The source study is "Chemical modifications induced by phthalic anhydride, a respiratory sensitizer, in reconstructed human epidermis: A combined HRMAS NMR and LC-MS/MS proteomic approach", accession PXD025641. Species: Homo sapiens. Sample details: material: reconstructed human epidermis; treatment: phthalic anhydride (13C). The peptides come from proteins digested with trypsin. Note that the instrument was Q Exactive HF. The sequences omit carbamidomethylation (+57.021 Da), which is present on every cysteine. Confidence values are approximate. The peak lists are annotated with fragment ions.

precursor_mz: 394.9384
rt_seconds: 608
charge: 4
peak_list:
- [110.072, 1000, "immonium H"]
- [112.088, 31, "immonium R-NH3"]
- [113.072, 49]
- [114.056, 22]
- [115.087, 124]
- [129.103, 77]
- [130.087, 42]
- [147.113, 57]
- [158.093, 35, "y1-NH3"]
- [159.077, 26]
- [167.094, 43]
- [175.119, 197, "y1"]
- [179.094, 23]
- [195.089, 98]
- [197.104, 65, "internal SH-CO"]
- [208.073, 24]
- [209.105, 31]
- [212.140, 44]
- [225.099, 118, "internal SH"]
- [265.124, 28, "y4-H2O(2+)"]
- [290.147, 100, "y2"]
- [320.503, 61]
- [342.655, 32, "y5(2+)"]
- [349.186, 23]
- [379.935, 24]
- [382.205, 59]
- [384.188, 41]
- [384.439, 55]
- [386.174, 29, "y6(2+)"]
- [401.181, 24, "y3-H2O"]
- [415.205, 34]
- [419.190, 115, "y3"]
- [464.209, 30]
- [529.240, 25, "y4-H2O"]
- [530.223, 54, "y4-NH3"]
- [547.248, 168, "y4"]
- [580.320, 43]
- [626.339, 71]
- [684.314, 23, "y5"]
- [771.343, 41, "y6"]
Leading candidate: DGSRHPRSHQEDR (prob. 0.99)
PTMs: none | Molecular formula: C61H97N27O23 | Share of listed intensity explained: 65% | Bond coverage: 6 of 12 | Source protein: Filaggrin (FLG, P20930) | Neutral mass: 1575.724 Da | Order not shown by the fragments: D1-R7